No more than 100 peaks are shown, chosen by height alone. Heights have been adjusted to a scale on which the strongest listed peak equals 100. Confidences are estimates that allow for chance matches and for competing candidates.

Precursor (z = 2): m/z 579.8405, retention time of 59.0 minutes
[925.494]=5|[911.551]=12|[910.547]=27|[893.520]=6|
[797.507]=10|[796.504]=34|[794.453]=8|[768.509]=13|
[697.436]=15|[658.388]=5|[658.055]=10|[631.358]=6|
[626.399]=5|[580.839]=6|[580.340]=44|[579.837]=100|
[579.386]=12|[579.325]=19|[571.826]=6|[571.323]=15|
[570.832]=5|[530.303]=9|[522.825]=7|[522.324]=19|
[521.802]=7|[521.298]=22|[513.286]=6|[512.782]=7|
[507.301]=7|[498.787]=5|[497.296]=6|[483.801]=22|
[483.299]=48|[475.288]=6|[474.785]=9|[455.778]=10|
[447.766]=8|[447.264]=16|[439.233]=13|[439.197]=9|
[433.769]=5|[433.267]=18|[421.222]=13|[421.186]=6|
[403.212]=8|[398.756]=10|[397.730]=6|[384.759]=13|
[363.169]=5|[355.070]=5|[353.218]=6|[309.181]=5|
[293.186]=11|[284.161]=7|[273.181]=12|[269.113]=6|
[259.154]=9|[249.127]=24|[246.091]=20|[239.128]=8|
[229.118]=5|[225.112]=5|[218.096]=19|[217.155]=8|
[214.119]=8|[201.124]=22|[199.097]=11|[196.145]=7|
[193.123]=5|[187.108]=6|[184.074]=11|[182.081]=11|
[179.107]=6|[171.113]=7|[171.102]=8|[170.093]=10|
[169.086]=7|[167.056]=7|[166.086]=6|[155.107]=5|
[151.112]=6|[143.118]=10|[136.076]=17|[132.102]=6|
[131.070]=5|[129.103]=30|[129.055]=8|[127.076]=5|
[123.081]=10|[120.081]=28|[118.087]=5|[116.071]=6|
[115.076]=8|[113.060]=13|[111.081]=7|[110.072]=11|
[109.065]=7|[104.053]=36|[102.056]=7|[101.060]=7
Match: DLRKLAVNMV [firm]
Modifications: none
Molecular formula: C50H91N15O14S
Cleavages seen: 7 of 9
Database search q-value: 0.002
Measured neutral mass: 1157.666 Da
Matched peaks: 579.837 (precursor++); 580.340 (precursor++ isotope); 104.053 (imm M); 796.504 (b7); 910.547 (b8); 249.127 (y2); 201.124 (a2); 521.298 (b9++); 522.324 (y9++); 447.264 (b8-NH3++); 697.436 (b6); 571.323 (precursor-NH3++); 768.509 (a7); 911.551 (b8 isotope); 797.507 (b7 isotope); 455.778 (b8++); 398.756 (b7++); 447.766 (b8-NH3++ isotope); 521.802 (b9++ isotope); 522.825 (y9++ isotope); 512.782 (b9-NH3++); 580.839 (precursor++ 2nd isotope); 893.520 (b8-NH3); 571.826 (precursor-NH3++ isotope); 513.286 (b9-NH3++ isotope); 229.118 (b2); 118.087 (y1); 363.169 (y3); 626.399 (b5); 570.832 (precursor-H2O++)

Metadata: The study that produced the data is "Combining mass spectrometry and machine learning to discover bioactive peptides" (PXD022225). Biological source: Mus musculus. Which protease was used? None; the peptides were measured undigested. Spectra were acquired by HCD fragmentation.